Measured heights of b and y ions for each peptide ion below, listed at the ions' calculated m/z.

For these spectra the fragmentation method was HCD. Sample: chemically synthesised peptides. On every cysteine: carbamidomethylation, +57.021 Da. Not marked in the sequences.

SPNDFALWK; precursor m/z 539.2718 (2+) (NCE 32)
147.113 = 35.28 y1
185.092 = 30.98 b2
299.135 = 2.76 b3
332.694 = 0.23 y5 2+
333.192 = 67.09 y2
414.162 = 11.29 b4
446.276 = 22.02 y3
447.229 = 6.13 y7 2+
495.756 = 100.00 y8 2+
517.313 = 24.15 y4
632.267 = 5.67 b6
664.382 = 22.30 y5
745.352 = 3.54 b7
779.409 = 25.15 y6
893.452 = 52.15 y7
931.431 = 0.50 b8
990.504 = 3.65 y8

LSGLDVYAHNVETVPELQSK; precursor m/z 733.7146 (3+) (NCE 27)
147.113 = 8.47 y1
201.123 = 31.52 b2
234.145 = 6.07 y2
258.145 = 13.65 b3
351.195 = 27.47 y6 2+
362.203 = 3.16 y3
371.229 = 3.58 b4
475.287 = 5.37 y4
486.256 = 7.63 b5
535.767 = 7.02 b10 2+
585.324 = 6.62 b6
604.330 = 4.43 y5
649.822 = 7.78 b12 2+
690.859 = 11.12 y12 2+
700.346 = 11.92 b13 2+
701.383 = 100.00 y6
726.378 = 7.94 y13 2+
800.451 = 6.94 y7
807.910 = 20.97 y14 2+
857.444 = 23.10 y15 2+
901.499 = 16.38 y8
914.957 = 48.88 y16 2+
971.499 = 7.82 y17 2+
1000.010 = 60.25 y18 2+
1030.542 = 17.40 y9
1043.526 = 55.47 y19 2+
1243.653 = 7.13 y11
1298.638 = 8.37 b12

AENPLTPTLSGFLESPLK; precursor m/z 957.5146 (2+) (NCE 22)
147.113 = 0.93 y1
201.087 = 3.45 b2
315.130 = 10.15 b3
357.250 = 3.66 y3
412.183 = 5.88 b4
444.282 = 4.81 y4
525.267 = 12.15 b5
573.324 = 1.03 y5
626.314 = 65.92 b6
644.861 = 2.22 y12 2+
686.408 = 1.49 y6
695.385 = 1.48 y13 2+
723.367 = 1.00 b7
800.453 = 42.80 y15 2+
857.475 = 13.54 y16 2+
890.498 = 4.93 y8
937.499 = 4.23 b9
977.530 = 8.25 y9
1024.531 = 2.51 b10
1090.614 = 1.51 y10
1191.662 = 2.88 y11
1228.621 = 1.00 b12
1288.715 = 100.00 y12
1389.762 = 18.33 y13
1470.747 = 1.33 b14
1502.846 = 1.49 y14
1557.780 = 1.09 b15
1599.899 = 7.09 y15

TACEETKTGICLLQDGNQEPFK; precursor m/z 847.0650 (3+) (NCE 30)
147.113 = 21.94 y1
173.092 = 33.79 b2
294.181 = 15.19 y2
333.123 = 15.31 b3
391.234 = 100.00 y3
462.165 = 8.82 b4
520.277 = 14.49 y4
588.288 = 8.05 y10 2+
591.208 = 12.04 b5
626.271 = 15.48 b11 2+
648.335 = 5.08 y5
682.813 = 5.41 b12 2+
692.256 = 8.59 b6
762.378 = 10.86 y6
819.400 = 55.08 y7
921.398 = 10.47 b8
924.470 = 5.93 y16 2+
934.427 = 81.10 y8
974.993 = 7.99 y17 2+
978.420 = 16.42 b9
1039.515 = 6.08 y18 2+
1062.485 = 75.59 y9
1091.504 = 22.73 b10
1104.036 = 8.69 y19 2+
1175.569 = 51.27 y10
1184.051 = 11.18 y20 2+
1251.534 = 12.42 b11
1288.653 = 11.08 y11
1364.618 = 11.40 b12
1477.703 = 5.54 b13

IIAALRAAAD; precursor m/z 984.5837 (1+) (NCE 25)
369.250 = 13.22 b4
482.334 = 10.86 b5
638.435 = 41.21 b6
709.472 = 9.59 b7
780.509 = 10.11 b8
851.546 = 100.00 b9

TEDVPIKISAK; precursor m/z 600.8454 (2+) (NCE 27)
147.113 = 6.36 y1
218.150 = 3.27 y2
231.098 = 39.58 b2
305.182 = 7.06 y3
346.124 = 100.00 b3
378.753 = 13.57 y7 2+
418.266 = 6.11 y4
428.287 = 12.57 y8 2+
445.193 = 19.06 b4
485.800 = 15.28 y9 2+
492.274 = 0.16 b9 2+
527.793 = 0.15 b10 2+
542.246 = 1.06 b5
546.361 = 5.71 y5
550.322 = 7.79 y10 2+
655.330 = 0.76 b6
659.445 = 2.77 y6
756.498 = 89.50 y7
783.425 = 0.29 b7
855.566 = 8.34 y8
896.509 = 1.87 b8
970.593 = 22.99 y9
983.541 = 1.07 b9
1054.578 = 1.63 b10
1099.636 = 0.74 y10

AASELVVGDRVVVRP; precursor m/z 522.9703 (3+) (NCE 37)
116.071 = 7.45 y1
143.081 = 33.35 b2
230.114 = 7.66 b3
272.172 = 2.95 y2
359.156 = 3.05 b4
363.243 = 33.52 y6 2+
371.240 = 2.98 y3
420.756 = 1.97 y7 2+
449.267 = 25.44 y8 2+
470.309 = 4.25 y4
472.240 = 2.20 b5
498.801 = 59.23 y9 2+
548.335 = 84.67 y10 2+
569.377 = 5.23 y5
604.877 = 86.57 y11 2+
669.399 = 30.81 y12 2+
712.915 = 100.00 y13 2+
748.433 = 13.48 y14 2+
840.505 = 0.85 y7
897.526 = 0.59 y8
996.595 = 0.56 y9

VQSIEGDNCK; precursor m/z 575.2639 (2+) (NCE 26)
147.113 = 1.52 y1
228.134 = 42.68 b2
307.143 = 2.20 y2
315.166 = 9.12 b3
421.186 = 4.47 y3
428.250 = 1.13 b4
461.700 = 0.48 y8 2+
525.730 = 7.82 y9 2+
536.213 = 1.82 y4
557.293 = 1.84 b5
593.235 = 19.45 y5
722.277 = 24.60 y6
835.361 = 13.64 y7
922.393 = 100.00 y8
1050.452 = 2.23 y9

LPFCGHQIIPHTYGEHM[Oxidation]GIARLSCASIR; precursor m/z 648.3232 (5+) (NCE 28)
175.119 = 16.41 y1
211.144 = 23.83 b2
420.695 = 86.47 b7 2+
477.237 = 41.87 b8 2+
496.591 = 10.60 y13 3+
518.243 = 5.90 b4
533.779 = 9.39 b9 2+
602.335 = 40.23 y11 2+
606.303 = 13.72 y5
646.649 = 16.39 y17 3+
675.853 = 28.34 y12 2+
692.335 = 33.30 y18 3+
693.335 = 24.39 y6
701.358 = 9.77 b12 2+
712.324 = 24.34 b6
724.686 = 100.00 y19 3+
744.382 = 13.04 y13 2+
762.381 = 19.91 y20 3+
782.890 = 9.53 b13 2+
806.419 = 13.17 y7
808.903 = 7.85 y14 2+
837.414 = 30.96 y15 2+
840.382 = 33.54 b7
875.922 = 8.70 b15 2+
907.455 = 8.17 y24 3+
918.946 = 20.02 y16 2+
953.466 = 36.79 b8
969.470 = 47.17 y17 2+
1066.550 = 10.72 b9
1086.526 = 11.72 y19 2+

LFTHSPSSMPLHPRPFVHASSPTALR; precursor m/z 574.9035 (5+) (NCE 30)
175.119 = 22.34 y1
261.160 = 6.76 b2
279.174 = 16.26 y5 2+
359.240 = 9.35 y3
460.288 = 11.86 y4
470.254 = 23.36 y9 2+
499.266 = 4.82 b4
557.341 = 39.77 y5
558.306 = 21.68 y15 3+
586.298 = 21.37 b5
611.647 = 4.33 b16 3+
628.352 = 100.00 y17 3+
644.373 = 17.68 y6
690.356 = 33.64 b18 3+
701.042 = 4.95 y19 3+
730.053 = 6.32 y20 3+
731.405 = 53.17 y7
762.404 = 47.83 y21 3+
768.426 = 74.46 y14 2+
770.383 = 5.63 b7
791.415 = 26.37 y22 3+
802.442 = 35.91 y8
836.955 = 18.49 y15 2+
843.433 = 6.29 b15 2+
857.415 = 22.99 b8
893.497 = 5.75 y16 2+
942.024 = 39.31 y17 2+
988.456 = 5.01 b9